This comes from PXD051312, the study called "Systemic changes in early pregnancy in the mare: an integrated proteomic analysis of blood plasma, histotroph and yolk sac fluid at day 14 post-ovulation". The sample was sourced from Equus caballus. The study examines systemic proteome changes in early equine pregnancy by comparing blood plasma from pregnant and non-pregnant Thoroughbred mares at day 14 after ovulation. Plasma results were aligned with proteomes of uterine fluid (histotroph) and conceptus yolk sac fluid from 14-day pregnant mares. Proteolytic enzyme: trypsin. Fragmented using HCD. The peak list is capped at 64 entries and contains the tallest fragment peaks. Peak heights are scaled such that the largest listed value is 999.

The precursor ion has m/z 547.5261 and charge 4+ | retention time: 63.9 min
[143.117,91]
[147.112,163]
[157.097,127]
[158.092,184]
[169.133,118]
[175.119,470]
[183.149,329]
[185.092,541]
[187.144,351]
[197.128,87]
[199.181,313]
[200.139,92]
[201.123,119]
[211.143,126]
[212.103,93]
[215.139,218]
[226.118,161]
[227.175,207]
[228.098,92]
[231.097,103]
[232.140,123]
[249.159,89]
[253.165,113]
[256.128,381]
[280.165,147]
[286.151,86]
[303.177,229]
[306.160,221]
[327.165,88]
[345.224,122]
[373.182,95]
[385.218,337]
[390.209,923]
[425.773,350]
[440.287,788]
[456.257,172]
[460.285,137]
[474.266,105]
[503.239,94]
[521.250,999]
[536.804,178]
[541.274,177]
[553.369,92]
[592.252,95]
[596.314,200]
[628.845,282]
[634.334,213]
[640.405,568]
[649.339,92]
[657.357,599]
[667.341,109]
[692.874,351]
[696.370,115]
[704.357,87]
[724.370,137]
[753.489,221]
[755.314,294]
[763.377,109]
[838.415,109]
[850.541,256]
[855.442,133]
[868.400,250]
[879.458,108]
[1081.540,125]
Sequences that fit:
1. IRDPNQGGKDITEEIMSGAR 99%
PTMs: none | Chemical formula: C89H151N29O33S | Calculated mass: 2186.0750 Da | Precursor error: +0.1 ppm | Cleavages seen: 11 of 19 | Source protein: Eukaryotic translation initiation factor 4 gamma 1 (EIF4G1, F6QYF7) | Position in protein: 182-201 | Neutral mass: 2186.075 Da | Residues whose order the peaks leave open: I1-D3, P4-N5, K9-D10, I11-E13, G18-A19
Peak assignments:
y1-NH3	158.092
y1	175.119
b2-NH3	253.165
y3-NH3	286.151
y3	303.177
y4-NH3	373.182
b3	385.218
y4	390.209
y5-H2O	503.239
y5	521.250
b10 2+	541.274
b5	596.314
y6	634.334
b6	724.370
y7	763.377
b8	838.415
b10	1081.540
Probable second peptide in the scan: ASSPISLPPVK (2+, m/z 548.32): y1 147.112, y4 440.287, y5 553.369, y6 640.405, y7 753.489, y8 850.541